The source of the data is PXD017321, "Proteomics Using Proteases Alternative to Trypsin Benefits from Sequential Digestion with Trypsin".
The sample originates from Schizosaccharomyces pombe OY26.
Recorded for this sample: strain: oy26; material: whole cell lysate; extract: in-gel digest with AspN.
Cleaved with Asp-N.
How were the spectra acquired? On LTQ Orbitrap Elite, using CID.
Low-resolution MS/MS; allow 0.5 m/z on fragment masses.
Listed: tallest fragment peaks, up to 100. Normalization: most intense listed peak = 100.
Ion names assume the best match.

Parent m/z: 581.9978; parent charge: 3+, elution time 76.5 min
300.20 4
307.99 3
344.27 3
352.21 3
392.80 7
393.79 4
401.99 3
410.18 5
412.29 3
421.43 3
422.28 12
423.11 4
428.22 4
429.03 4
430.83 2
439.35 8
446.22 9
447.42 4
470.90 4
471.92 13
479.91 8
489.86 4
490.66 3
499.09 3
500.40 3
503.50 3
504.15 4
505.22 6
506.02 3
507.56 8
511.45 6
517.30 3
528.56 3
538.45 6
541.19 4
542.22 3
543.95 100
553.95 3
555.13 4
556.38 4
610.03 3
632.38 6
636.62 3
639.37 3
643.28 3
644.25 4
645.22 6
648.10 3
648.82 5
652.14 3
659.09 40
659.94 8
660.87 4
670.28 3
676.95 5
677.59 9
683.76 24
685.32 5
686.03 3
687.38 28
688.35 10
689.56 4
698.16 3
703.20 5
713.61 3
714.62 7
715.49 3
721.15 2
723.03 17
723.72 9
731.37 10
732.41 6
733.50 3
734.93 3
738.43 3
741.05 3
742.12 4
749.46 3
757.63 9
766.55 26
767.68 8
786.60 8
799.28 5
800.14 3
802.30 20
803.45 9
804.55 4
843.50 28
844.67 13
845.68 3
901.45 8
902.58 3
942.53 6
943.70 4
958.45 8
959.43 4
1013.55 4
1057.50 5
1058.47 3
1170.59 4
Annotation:
y15^3 543.95
y6 687.38
y8 843.50
b7 802.30
y9^2 471.92
y8 M+1 844.67
y8^2 422.28
y6 M+1 688.35
b6 731.37
b7 M+1 803.45
y4 446.22
b8 901.45
y10^2 507.56
b9 958.45
y9 942.53
b6 M+1 732.41
b10 1057.50
y9 M+1 943.70
b9 M+1 959.43
b11 1170.59
y10 1013.55
b8 M+1 902.58
b10 M+1 1058.47
y14^2 749.46
Peptide matches:
#1 DMRQTVAVGVIKAVEK, probability 99%
Elemental formula: C75H134N22O23S; Monoisotopic mass: 1742.9713 Da; Mass error: +0.2 ppm; Matched intensity: 44%; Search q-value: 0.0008; Observed mass: 1742.972 Da; Termini: one end was not made by the enzyme